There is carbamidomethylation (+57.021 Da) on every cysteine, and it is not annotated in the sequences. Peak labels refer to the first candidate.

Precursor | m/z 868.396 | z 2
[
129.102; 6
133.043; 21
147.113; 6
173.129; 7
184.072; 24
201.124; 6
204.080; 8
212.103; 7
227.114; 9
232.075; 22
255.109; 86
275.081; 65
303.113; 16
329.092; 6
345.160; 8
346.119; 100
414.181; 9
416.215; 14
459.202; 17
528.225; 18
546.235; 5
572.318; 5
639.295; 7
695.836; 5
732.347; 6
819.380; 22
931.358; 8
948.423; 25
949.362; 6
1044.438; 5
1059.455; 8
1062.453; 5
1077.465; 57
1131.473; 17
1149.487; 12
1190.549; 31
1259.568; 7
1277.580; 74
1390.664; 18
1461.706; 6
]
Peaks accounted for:
147.113	y1+
416.215	y4+
572.318	y5+
732.347	y6+
819.380	y7+
948.423	y8+
1077.465	y9+
1190.549	y10+
1277.580	y11+
639.295	y11++
1390.664	y12+
695.836	y12++
1461.706	y13+
275.081	b2+
346.119	b3+
459.202	b4+
546.235	b5+
129.102	y1-H2O+
1059.455	y9-H2O+
1259.568	y11-H2O+
528.225	b5-H2O+
173.129	internal LS-CO
201.124	internal LS
204.080	internal CA-CO
232.075	internal CA
345.160	internal CAL
133.043	Imm-C(cam)
Candidate: [+43.0058]-ACALSIEESCRPGDK
Confidence in the match: 99%
Lower-ranked matches: nothing close
Modifications: carbamylation on the N-terminus
Formula: C68H114N22O27S2
Explained intensity: 73%
Protein's organism: Homo sapiens
Stretches of unproven order: A1-C2, P12-D14

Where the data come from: Biological source: Homo sapiens. Sample conditions: clinical group: histologically normal; time: adult; material: kidney; extract: basic reversed-phase peptide fractionation; method: basic reversed-phase fractionation, LTQ Orbitrap Velos; fraction: 21. The proteins underwent trypsin digestion. Dissociation method: HCD.